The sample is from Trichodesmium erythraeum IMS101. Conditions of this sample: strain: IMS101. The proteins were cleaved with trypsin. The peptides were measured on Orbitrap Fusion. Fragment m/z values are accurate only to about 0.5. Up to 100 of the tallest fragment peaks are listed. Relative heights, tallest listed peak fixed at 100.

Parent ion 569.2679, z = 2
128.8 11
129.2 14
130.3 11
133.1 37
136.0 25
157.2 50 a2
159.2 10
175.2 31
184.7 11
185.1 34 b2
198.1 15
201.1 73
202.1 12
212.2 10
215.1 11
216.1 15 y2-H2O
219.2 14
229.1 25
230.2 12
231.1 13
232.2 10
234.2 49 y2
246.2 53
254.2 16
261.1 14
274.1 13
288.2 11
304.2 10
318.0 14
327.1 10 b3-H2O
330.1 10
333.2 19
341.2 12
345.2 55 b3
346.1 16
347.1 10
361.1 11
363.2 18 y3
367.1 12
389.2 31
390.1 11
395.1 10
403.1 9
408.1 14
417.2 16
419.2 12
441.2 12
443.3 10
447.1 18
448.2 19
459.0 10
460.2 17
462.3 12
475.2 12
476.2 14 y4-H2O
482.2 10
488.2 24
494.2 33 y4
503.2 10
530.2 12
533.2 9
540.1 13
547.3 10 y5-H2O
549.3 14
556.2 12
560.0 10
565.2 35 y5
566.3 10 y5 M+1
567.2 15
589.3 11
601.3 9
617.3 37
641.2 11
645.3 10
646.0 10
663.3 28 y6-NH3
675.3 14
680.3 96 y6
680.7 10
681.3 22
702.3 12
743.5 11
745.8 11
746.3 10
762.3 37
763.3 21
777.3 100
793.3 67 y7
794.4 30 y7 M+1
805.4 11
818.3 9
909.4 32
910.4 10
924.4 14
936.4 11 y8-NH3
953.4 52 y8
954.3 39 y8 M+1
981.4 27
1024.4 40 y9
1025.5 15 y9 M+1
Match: LAC(+57.02)IDAMESK
Confidence: almost certain, 99%
Competing matches: none
Modified residues: carbamidomethylation on C3
Monoisotopic mass: 1136.5206 Da
Mass error: +0.6 ppm
Protein's organism: Trichodesmium erythraeum
Neutral mass: 1136.521 Da
Stretches of unproven order: S9-K10